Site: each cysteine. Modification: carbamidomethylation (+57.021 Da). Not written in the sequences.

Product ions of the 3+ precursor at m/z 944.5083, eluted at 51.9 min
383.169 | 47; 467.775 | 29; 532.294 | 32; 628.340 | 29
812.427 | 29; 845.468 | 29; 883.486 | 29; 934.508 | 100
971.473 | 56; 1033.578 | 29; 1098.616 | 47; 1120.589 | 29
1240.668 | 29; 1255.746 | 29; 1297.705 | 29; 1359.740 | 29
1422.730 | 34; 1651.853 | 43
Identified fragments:
ion	m/z
y10+	971.473
y13+ +GVI	1240.668
y14+ +G	1297.705
b10+	934.508
b11+ +V	1033.578
b12+ +S	1120.589
b9-H2O+	845.468
SGTH internal	383.169
Ranking:
* HGLALSNLGAVSDVTVGGVIGSGTHNTGIK - 0.60

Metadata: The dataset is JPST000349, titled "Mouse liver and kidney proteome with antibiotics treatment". The sample material stems from Mus musculus. Conditions of this sample: material: liver. The peptides result from digestion with trypsin. Acquired on TripleTOF 5600.